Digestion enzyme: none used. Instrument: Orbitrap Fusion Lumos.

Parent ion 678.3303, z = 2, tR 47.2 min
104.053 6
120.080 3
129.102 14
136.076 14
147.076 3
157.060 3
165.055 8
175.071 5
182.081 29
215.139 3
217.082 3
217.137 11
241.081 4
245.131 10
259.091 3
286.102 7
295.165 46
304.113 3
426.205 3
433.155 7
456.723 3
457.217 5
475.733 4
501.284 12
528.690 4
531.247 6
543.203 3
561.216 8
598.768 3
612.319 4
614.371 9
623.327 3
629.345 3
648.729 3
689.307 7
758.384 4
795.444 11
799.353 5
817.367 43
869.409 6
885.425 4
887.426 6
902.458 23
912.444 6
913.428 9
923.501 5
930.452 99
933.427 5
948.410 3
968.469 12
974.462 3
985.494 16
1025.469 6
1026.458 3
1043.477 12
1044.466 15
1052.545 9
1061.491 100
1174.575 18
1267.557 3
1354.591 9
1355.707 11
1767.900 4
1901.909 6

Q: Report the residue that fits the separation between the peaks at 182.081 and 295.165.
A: The match is leucine or isoleucine (L/I): gap 113.084, residue mass 113.084.

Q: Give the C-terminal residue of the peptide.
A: Tyrosine, written Y.

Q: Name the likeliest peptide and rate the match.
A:
* SSEEQKQLMLY (almost certain, 99%)

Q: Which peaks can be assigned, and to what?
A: 182.081 y1, 295.165 y2, 426.205 y3, 795.444 y6, 923.501 y7, 1052.545 y8, 175.071 b2, 304.113 b3, 433.155 b4, 561.216 b5, 689.307 b6, 817.367 b7, 930.452 b8, 1061.491 b9, 531.247 b9²⁺, 1174.575 b10, 157.060 b2-H2O, 286.102 b3-H2O, 543.203 b5-H2O, 799.353 b7-H2O, 912.444 b8-H2O, 913.428 b8-NH3, 456.723 b8-H2O²⁺, 457.217 b8-NH3²⁺, 1043.477 b9-H2O, 1044.466 b9-NH3, 147.076 a2, 902.458 a8, 217.082 SE internal, 217.137 LM-CO internal, 241.081 EE-H2O internal, 245.131 LM internal, 259.091 EE internal, 501.284 KQLM internal, 104.053 M immonium, 136.076 Y immonium